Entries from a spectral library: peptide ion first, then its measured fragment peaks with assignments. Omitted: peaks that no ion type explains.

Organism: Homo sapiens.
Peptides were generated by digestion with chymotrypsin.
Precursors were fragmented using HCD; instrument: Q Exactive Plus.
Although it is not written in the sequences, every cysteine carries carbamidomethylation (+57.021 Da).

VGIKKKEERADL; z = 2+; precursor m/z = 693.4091
129.102 100 a2
242.187 10 a3
257.198 11 int. KK
270.181 7 b3
299.207 4 int. GIK
398.275 5 b4
474.266 9 y4
494.774 5 y8 2+
526.372 15 b5
534.829 8 b9 2+
558.820 30 y9 2+
561.835 4 b10-NH3 2+
603.312 16 y5
615.364 10 y10 2+
627.862 52 b11 2+
643.875 22 y11 2+
654.464 5 b6
684.405 21 precursor-H2O 2+
684.901 24 precursor-NH3 2+
732.354 19 y6
765.491 3 b7-H2O
783.511 6 b7
843.421 4 y7-NH3
860.445 55 y7
988.540 55 y8
1116.638 13 y9
Estimated confidence: 0.99